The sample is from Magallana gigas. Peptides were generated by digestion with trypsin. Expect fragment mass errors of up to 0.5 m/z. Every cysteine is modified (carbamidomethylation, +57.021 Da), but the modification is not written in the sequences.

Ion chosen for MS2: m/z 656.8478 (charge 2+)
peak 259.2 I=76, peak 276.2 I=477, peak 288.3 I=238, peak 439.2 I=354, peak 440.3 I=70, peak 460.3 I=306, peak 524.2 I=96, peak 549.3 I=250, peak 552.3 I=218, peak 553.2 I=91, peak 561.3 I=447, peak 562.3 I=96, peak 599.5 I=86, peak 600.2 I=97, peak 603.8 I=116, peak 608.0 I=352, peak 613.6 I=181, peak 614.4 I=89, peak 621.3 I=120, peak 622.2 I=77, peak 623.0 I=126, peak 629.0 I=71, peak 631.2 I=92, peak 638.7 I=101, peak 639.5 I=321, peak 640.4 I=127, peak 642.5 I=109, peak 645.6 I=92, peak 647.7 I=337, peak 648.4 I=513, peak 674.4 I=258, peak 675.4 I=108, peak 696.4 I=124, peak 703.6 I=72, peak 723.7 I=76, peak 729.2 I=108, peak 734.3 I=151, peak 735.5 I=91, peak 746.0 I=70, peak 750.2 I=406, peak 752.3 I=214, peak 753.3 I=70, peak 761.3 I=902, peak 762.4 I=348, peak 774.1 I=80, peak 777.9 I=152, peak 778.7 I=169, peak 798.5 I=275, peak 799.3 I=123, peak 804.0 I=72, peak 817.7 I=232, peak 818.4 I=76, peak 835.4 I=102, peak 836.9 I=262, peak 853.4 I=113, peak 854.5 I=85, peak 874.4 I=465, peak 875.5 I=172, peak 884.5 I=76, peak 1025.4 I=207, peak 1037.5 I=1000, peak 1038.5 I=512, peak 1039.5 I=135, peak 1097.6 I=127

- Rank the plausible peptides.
  FQYLSITGDIR - 99%

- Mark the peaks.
  m/z 288.3: y2
m/z 460.3: y4
m/z 561.3: y5
m/z 674.4: y6
m/z 761.3: y7
m/z 874.4: y8
m/z 1037.5: y9
m/z 276.2: b2
m/z 439.2: b3
m/z 552.3: b4
m/z 752.3: b6
m/z 853.4: b7
m/z 1025.4: b9
m/z 259.2: b2-17
m/z 621.3: b5-18
m/z 734.3: b6-18
m/z 835.4: b7-18
m/z 524.2: a4
m/z 647.7: precursor-18^2
m/z 440.3: b3+i
m/z 553.2: b4+i
m/z 562.3: y5+i
m/z 675.4: y6+i
m/z 753.3: b6+i
m/z 762.4: y7+i
m/z 875.5: y8+i
m/z 1038.5: y9+i

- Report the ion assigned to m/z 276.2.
  The m/z 276.2 peak is b2, meaning the first 2 residues (FQ), charge 1+.